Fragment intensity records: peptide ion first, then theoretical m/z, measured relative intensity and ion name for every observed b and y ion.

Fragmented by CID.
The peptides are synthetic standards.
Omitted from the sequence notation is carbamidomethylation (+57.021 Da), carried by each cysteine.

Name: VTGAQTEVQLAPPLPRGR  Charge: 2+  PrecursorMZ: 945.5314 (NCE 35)
329.1819 45 b4
388.2415 13 y3
457.2405 42 b5
485.2943 122 y4
558.2882 37 b6
598.3784 30 y5
602.3697 445 y11^2
666.8909 47 y12^2
687.3308 108 b7
695.4311 78 y6
717.4148 132 y13^2
781.4441 67 y14^2
786.3992 118 b8
792.4839 999 y7
816.9626 86 y15^2
845.4734 245 y16^2
858.4756 14 b17^2
863.5210 231 y8
895.9972 187 y17^2
914.4578 208 b9
976.6050 98 y9
1027.5419 99 b10
1098.5790 188 b11
1104.6637 93 y10
1195.6317 7 b12
1203.7321 199 y11
1292.6844 6 b13
1332.7747 31 y12
1405.7686 21 b14
1433.8223 27 y13
1502.8213 9 b15
1561.8809 9 y14
1658.9225 48 b16
1689.9395 9 y16
1715.9438 76 b17

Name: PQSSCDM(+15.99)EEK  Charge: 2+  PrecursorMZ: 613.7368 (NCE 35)
226.1186 249 b2
276.1554 65 y2
313.1506 101 b3
334.1338 15 y5^2
405.1980 52 y3
457.6651 11 y7^2
501.1812 133 y8^2
552.2334 414 y4
565.2104 431 y9^2
667.2603 23 y5
675.2403 130 b6
822.2757 27 b7
827.2910 64 y6
914.3230 188 y7
951.3182 121 b8
1001.3550 999 y8
1080.3608 20 b9

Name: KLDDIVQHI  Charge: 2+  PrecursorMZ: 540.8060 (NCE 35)
242.1863 49 b2
269.1608 280 y2
293.1658 1 b5^2
305.1896 1 y5^2
342.7000 9 b6^2
357.2133 104 b3
397.2194 71 y3
406.7292 3 b7^2
420.2165 2 y7^2
472.2402 182 b4
475.2587 999 b8^2
496.2878 170 y4
585.3243 94 b5
609.3719 198 y5
684.3926 144 b6
724.3988 148 y6
812.4512 503 b7
839.4258 338 y7
949.5101 69 b8
952.5098 284 y8

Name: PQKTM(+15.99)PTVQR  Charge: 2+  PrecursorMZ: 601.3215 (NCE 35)
175.1190 34 y1
226.1186 439 b2
303.1775 109 y2
350.1783 10 b6^2
354.2136 377 b3
402.2459 88 y3
424.7184 30 y7^2
455.2613 112 b4
488.7658 825 y8^2
503.2936 39 y4
514.2657 82 b9^2
552.7952 486 y9^2
747.3818 400 y6
848.4294 999 y7
899.4655 88 b8
976.5244 769 y8
1027.5240 114 b9
1104.5830 41 y9

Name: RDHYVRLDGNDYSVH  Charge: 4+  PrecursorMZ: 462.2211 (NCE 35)
137.0696 9 b3^3
156.0768 270 y1
171.5922 6 y3^2
191.4240 49 b4^3
205.1008 69 b3^2
253.1239 69 y4^2
255.1452 46 y2
272.1353 74 b2
276.4806 5 b6^3
286.6324 61 b4^2
310.6374 39 y5^2
314.1752 13 b7^3
336.1666 23 b5^2
342.1772 470 y3
352.5175 275 b8^3
367.6588 12 y6^2
371.5247 17 b9^3
392.5195 27 y10^3
396.1696 12 y7^2
409.1942 235 b3
409.5390 368 b10^3
414.2172 19 b6^2
425.5423 14 y11^3
453.6830 868 y8^2
470.7592 16 b7^2
479.8968 75 y12^3
502.2358 26 b12^3
505.2405 276 y4
510.2251 17 y9^2
525.5831 245 y13^3
528.2727 93 b8^2
531.2465 31 b13^3
556.7834 130 b9^2
563.9254 38 y14^3
564.2692 55 b14^3
572.2576 19 b4
588.2756 78 y10^2
613.8049 361 b10^2
620.2675 135 y5
637.8098 177 y11^2
671.3184 999 b11^2
671.3260 999 b5
719.3415 155 y12^2
734.3104 8 y6
752.8500 62 b12^2
787.8710 285 y13^2
791.3318 35 y7
796.3660 132 b13^2
827.4271 1 b6
845.3844 1 y14^2
906.3588 2 y8
940.5112 1 b7
1019.4429 1 y9
1055.5381 1 b8

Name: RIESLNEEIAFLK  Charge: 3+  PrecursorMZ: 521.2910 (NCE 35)
147.1128 4 y1
204.1363 1 y3^2
243.6372 33 b4^2
260.1969 147 y2
270.1924 24 b2
296.1969 67 y5^2
300.1792 88 b5^2
357.2007 163 b6^2
360.7182 44 y6^2
399.2350 170 b3
407.2653 377 y3
421.7220 542 b7^2
425.2395 143 y7^2
478.3024 999 y4
482.2609 403 y8^2
486.2433 648 b8^2
486.2671 648 b4
538.8030 17 y9^2
542.7853 443 b9^2
578.3038 288 b10^2
582.3190 28 y10^2
591.3865 808 y5
599.3511 604 b5
646.8403 2 y11^2
651.8381 270 b11^2
703.3823 7 y12^2
708.3801 318 b12^2
713.3940 253 b6
720.4291 464 y6
842.4366 110 b7
849.4716 247 y7
963.5146 79 y8
971.4792 126 b8
1076.5986 1 y9
1084.5634 4 b9
1155.6005 12 b10
1302.6688 4 b11

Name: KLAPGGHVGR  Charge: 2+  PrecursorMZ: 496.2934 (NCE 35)
175.1190 133 y1
232.1404 28 y2
234.1525 21 b5^2
242.1863 81 b2
263.1483 48 y5^2
291.6590 28 y6^2
313.2234 220 b3
331.1927 77 b7^2
331.2088 77 y3
340.1854 414 y7^2
375.7039 410 y8^2
380.7269 21 b8^2
409.2376 42 b9^2
410.2762 53 b4
432.2459 155 y9^2
467.2976 89 b5
468.2677 504 y4
524.3191 46 b6
525.2892 46 y5
582.3107 86 y6
661.3780 45 b7
679.3634 999 y7
750.4006 467 y8
760.4464 37 b8
817.4679 48 b9
863.4846 203 y9

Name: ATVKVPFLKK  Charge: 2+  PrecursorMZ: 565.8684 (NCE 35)
173.0921 16 b2
250.1656 7 b5^2
272.1605 22 b3
275.2078 122 y2
366.2444 2 y6^2
372.2262 5 b7^2
388.2918 53 y3
400.2554 131 b4
428.7682 45 b8^2
430.2918 162 y7^2
479.8260 589 y8^2
492.8157 136 b9^2
499.3239 516 b5
530.3499 240 y9^2
535.3602 254 y4
596.3766 37 b6
632.4130 999 y5
731.4814 808 y6
743.4450 119 b7
856.5291 676 b8
859.5764 421 y7
958.6448 94 y8
984.6241 503 b9
1059.6925 2 y9

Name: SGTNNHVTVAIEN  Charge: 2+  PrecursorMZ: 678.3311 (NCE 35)
246.1084 2 b3
262.1034 176 y2
306.1302 1 b6^2
360.1514 3 b4
375.1874 103 y3
406.1883 1 b8^2
441.7376 3 y8^2
446.2245 181 y4
455.7225 3 b9^2
474.1943 8 b5
491.2411 93 b10^2
545.2930 100 y5
547.7831 297 b11^2
555.7805 129 y10^2
606.3044 9 y11^2
611.2532 25 b6
612.3044 929 b12^2
646.3406 59 y6
710.3217 75 b7
745.4091 12 y7
811.3693 137 b8
882.4680 11 y8
910.4377 494 b9
981.4749 455 b10
996.5109 7 y9
1094.5588 999 b11
1110.5538 31 y10
1211.6014 1 y11
1223.6014 101 b12
1268.6229 1 y12

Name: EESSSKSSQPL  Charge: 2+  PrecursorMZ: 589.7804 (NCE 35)
229.1547 999 y2
259.0925 34 b2
330.1898 2 y6^2
346.1245 15 b3
357.2133 18 y3
368.1614 2 b7^2
373.7058 1 y7^2
411.6774 2 b8^2
417.2218 10 y8^2
433.1565 23 b4
444.2453 18 y4
475.7067 5 b9^2
520.1885 21 b5
524.2331 128 b10^2
525.2591 13 y10^2
531.2773 126 y5
648.2835 26 b6
659.3723 45 y6
735.3156 1 b7
746.4043 115 y7
822.3476 22 b8
833.4363 42 y8
920.4683 103 y9
950.4061 646 b9
1047.4589 3 b10
1049.5110 5 y10

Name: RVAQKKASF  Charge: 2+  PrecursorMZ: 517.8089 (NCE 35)
166.0863 127 y1
228.1399 33 b4^2
253.1183 79 y2
256.1768 22 b2
292.1874 18 b5^2
324.1554 24 y3
327.2139 38 b3
356.2348 256 b6^2
390.2242 21 y7^2
391.7534 451 b7^2
435.2694 999 b8^2
452.2504 180 y4
455.2725 129 b4
580.3453 43 y5
583.3674 359 b5
708.4039 10 y6
711.4624 203 b6
779.4410 16 y7
782.4995 86 b7
869.5316 91 b8
878.5094 28 y8

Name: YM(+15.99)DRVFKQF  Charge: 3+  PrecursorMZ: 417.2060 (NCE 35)
166.0863 76 y1
211.6235 1 y3^2
285.1577 13 y4^2
291.6207 48 b4^2
294.1448 62 y2
311.1060 36 b2
334.6920 18 y5^2
341.1549 47 b5^2
412.7425 1 y6^2
414.6891 1 b6^2
422.2398 19 y3
426.1329 13 b3
470.2560 834 y7^2
478.7366 55 b7^2
542.7659 102 b8^2
543.7737 999 y8^2
569.3082 72 y4
582.2341 17 b4
668.3766 13 y5
681.3025 18 b5
824.4777 1 y6
828.3709 28 b6
939.5047 3 y7
956.4658 22 b7